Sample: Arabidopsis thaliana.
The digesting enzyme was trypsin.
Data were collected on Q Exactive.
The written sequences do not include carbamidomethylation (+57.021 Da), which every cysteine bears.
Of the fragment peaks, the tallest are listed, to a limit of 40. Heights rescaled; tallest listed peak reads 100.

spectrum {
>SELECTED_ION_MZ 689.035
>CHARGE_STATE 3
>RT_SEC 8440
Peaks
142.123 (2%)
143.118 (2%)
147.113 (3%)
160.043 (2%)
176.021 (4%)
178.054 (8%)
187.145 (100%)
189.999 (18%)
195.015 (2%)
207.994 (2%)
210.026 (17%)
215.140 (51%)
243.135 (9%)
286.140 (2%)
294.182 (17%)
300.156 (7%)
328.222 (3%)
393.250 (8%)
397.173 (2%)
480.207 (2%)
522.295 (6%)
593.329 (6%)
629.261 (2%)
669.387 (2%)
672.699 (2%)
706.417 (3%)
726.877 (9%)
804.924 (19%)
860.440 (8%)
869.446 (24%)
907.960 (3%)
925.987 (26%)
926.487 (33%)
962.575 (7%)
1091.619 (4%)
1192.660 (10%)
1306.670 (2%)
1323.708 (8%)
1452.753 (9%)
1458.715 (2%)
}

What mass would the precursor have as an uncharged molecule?
A neutral mass of 2064.083 Da follows from (m/z − 1.00728) × 3.

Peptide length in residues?
18 residues.

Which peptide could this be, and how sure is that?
{"TLLEGVEMTEKQLAEVFK": 0.99}

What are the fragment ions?
147.113	y1
294.182	y2
393.250	y3
522.295	y4
593.329	y5
706.417	y6
962.575	y8
1091.619	y9
1192.660	y10
1323.708	y11
1452.753	y12
726.877	y12^2
804.924	y14^2
869.446	y15^2
925.987	y16^2
215.140	b2
328.222	b3
1306.670	y11-NH3
860.440	y15-H2O^2
187.145	a2
243.135	LE internal
286.140	EGV internal
300.156	LEG internal
926.487	y16^2+i

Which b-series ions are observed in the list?
b2 and b3.